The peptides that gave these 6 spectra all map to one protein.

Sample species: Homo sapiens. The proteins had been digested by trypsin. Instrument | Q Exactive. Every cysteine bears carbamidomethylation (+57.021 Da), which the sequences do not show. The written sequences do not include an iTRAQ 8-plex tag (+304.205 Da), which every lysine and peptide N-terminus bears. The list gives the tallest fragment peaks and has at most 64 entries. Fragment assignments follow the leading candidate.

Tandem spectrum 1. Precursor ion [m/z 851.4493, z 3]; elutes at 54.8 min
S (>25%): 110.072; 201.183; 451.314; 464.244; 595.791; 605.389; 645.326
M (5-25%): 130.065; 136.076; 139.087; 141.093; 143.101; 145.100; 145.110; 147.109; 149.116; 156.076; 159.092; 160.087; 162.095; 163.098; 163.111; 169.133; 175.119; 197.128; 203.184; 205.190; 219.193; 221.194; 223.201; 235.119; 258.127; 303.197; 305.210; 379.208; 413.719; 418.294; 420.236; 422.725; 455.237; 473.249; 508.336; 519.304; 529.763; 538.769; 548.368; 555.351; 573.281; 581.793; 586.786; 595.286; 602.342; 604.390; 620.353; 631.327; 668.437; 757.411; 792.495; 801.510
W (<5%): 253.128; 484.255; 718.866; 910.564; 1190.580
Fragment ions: 451.31 -> y1, 508.34 -> y2, 605.39 -> y3, 303.20 -> y3²⁺, 801.51 -> y5, 420.24 -> b1, 519.30 -> b2, 620.35 -> b3, 757.41 -> b4, 379.21 -> b4²⁺, 422.73 -> b5²⁺, 473.25 -> b6²⁺, 538.77 -> b7²⁺, 1190.58 -> b8, 595.79 -> b8²⁺, 645.33 -> b9²⁺, 718.87 -> b10²⁺, 602.34 -> b3-H2O, 413.72 -> b5-H2O²⁺, 464.24 -> b6-H2O²⁺, 529.76 -> b7-H2O²⁺, 586.79 -> b8-H2O²⁺, 169.13 -> internal PV-CO, 197.13 -> internal PV, 110.07 -> immonium H, 159.09 -> immonium W, 305.21 -> tag ion
Shortlist:
* DVTHSTMNVFWEPVPGK	99%

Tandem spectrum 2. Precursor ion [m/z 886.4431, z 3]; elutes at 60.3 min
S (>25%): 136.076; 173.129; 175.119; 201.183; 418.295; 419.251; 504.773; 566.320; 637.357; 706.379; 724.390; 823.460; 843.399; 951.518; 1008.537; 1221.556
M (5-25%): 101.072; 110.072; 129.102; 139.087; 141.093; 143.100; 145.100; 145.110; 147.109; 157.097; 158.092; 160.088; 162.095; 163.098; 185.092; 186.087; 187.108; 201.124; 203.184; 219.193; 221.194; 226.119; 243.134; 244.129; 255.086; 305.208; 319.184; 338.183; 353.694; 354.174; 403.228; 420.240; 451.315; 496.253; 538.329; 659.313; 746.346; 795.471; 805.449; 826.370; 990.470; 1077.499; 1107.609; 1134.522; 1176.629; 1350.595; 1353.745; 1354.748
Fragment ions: 175.12 -> y1, 338.18 -> y2, 496.25 -> y4, 659.31 -> y5, 746.35 -> y6, 843.40 -> y7, 990.47 -> y8, 1077.50 -> y9, 1134.52 -> y10, 1221.56 -> y11, 1350.60 -> y12, 419.25 -> b1, 566.32 -> b2, 637.36 -> b3, 724.39 -> b4, 823.46 -> b5, 951.52 -> b6, 1008.54 -> b7, 1107.61 -> b8, 158.09 -> y1-NH3, 826.37 -> y7-NH3, 706.38 -> b4-H2O, 805.45 -> b5-H2O, 1176.63 -> b9-H2O, 538.33 -> a2, 795.47 -> a5, 129.10 -> internal GV-CO, 157.10 -> internal GV, 173.13 -> internal SL-CO, 185.09 -> internal PS, 186.09 -> internal QG, 187.11 -> internal SV, 201.12 -> internal SL, 226.12 -> internal GVS-H2O, 243.13 -> internal LE, 244.13 -> internal GVS, 101.07 -> immonium Q, 136.08 -> immonium Y
Shortlist:
* NFASVQGVSLESGSFPSYSAYR	99%

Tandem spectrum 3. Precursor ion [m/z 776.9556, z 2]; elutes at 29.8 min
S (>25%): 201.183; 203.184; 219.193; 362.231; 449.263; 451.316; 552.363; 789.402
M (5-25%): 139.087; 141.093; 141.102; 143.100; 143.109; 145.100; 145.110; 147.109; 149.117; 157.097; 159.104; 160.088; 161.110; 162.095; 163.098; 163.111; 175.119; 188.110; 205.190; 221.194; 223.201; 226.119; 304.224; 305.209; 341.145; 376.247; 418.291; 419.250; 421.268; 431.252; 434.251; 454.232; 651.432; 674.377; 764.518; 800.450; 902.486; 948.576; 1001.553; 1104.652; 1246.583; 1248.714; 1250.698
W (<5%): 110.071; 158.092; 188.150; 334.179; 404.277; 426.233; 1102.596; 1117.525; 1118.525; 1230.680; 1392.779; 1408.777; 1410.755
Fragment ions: 451.32 -> y1, 552.36 -> y2, 651.43 -> y3, 764.52 -> y4, 1104.65 -> y7, 362.23 -> b1, 449.26 -> b2, 674.38 -> b4, 789.40 -> b5, 902.49 -> b6, 1001.55 -> b7, 1102.60 -> b8, 431.25 -> b2-H2O, 421.27 -> a2, 341.15 -> internal PQD, 305.21 -> tag ion
Shortlist:
* GSPQDLVTK	99%

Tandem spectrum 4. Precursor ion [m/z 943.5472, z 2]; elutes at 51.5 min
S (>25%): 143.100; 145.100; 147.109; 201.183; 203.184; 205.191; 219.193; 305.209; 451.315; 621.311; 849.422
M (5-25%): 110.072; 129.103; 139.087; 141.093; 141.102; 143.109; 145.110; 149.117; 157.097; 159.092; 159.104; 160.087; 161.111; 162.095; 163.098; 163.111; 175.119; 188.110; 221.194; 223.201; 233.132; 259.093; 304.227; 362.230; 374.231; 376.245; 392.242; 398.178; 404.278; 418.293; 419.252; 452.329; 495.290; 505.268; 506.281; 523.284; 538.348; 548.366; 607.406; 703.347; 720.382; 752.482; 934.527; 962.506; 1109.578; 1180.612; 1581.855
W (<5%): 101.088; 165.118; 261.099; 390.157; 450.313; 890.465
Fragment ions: 451.32 -> y1, 607.41 -> y3, 419.25 -> b1, 506.28 -> b2, 621.31 -> b3, 720.38 -> b4, 849.42 -> b5, 962.51 -> b6, 1109.58 -> b7, 1180.61 -> b8, 703.35 -> b4-NH3, 934.53 -> precursor-H2O²⁺, 305.21 -> tag ion
Shortlist:
* NSDVEIFAVGVK	99%

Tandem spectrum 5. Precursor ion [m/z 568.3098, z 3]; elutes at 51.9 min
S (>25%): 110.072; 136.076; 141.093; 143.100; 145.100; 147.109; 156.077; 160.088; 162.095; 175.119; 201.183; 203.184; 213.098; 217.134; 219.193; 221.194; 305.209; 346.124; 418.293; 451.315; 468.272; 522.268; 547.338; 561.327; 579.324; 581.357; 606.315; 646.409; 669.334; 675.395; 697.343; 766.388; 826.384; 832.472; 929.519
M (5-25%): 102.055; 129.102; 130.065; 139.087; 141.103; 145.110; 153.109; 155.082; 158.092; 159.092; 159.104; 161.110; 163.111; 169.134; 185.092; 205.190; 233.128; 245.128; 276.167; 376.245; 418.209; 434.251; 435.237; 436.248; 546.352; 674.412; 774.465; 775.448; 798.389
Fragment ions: 175.12 -> y1, 579.32 -> y4, 775.45 -> y6, 832.47 -> y7, 929.52 -> y8, 606.32 -> b2, 158.09 -> y1-NH3, 136.08 -> immonium Y, 159.09 -> immonium W
Shortlist:
* WDPAPGPVLQYR	99%

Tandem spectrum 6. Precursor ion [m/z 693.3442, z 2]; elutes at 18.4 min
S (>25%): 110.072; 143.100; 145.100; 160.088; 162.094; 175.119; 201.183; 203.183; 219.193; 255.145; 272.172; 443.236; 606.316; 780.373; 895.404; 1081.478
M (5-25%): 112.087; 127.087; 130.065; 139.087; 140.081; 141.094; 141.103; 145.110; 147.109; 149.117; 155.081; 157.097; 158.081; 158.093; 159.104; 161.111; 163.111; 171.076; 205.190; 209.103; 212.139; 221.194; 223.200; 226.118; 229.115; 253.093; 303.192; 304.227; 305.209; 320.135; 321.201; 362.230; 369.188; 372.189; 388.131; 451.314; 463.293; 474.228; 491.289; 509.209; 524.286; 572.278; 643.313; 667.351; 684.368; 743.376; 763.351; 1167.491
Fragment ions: 175.12 -> y1, 272.17 -> y2, 443.24 -> y4, 572.28 -> y5, 643.31 -> y6, 780.37 -> y7, 895.40 -> y8, 491.29 -> b1, 606.32 -> b2, 743.38 -> b3, 158.09 -> y1-NH3, 255.15 -> y2-NH3, 369.19 -> y3-NH3, 763.35 -> y7-NH3, 463.29 -> a1, 110.07 -> immonium H, 112.09 -> immonium R-NH3
Shortlist:
* WDHAEGNPR	99%

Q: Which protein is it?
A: Collagen alpha-1(XII) chain (COL12A1, Q99715).